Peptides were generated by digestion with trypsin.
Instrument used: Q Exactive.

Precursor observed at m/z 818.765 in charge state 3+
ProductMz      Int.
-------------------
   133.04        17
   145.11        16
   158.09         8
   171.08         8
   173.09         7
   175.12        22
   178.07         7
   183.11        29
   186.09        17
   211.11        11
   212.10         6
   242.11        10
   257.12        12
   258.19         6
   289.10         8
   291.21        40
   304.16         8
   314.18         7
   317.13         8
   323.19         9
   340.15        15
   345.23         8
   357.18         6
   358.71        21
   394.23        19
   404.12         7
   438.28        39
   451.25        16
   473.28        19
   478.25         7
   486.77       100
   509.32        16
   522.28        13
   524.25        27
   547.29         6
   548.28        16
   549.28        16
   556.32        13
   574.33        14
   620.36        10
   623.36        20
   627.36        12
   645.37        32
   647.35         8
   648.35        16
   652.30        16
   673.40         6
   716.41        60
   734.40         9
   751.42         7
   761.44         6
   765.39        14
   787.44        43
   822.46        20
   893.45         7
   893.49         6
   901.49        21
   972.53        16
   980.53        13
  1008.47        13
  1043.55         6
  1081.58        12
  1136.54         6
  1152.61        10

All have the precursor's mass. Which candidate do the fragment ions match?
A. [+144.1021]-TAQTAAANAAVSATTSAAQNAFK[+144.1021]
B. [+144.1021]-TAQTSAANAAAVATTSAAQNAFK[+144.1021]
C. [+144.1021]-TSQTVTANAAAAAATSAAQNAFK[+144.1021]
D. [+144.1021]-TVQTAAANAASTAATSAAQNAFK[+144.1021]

Answer: D
b and y ion matches: 9 for A, 9 for B, 10 for C and 19 for D.

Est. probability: 0.99
Ions assigned: 716.41 (b6) | 787.44 (b7) | 291.21 (y1) | 438.28 (y2) | 645.37 (b5) | 901.49 (b8) | 623.36 (y4) | 822.46 (y6) | 473.28 (b3) | 186.09 (int. AN) | 509.32 (y3) | 145.11 (intact tag) | 972.53 (b9) | 574.33 (b4) | 980.53 (y8) | 556.32 (b4-H2O) | 627.36 (b5-H2O) | 1081.58 (y9) | 257.12 (int. AAN) | 1152.61 (y10) | 734.40 (y5-NH3) | 158.09 (int. AN-CO) | 345.23 (b2) | 751.42 (y5) | 173.09 (int. TA) | 1043.55 (b10) | 893.49 (y7)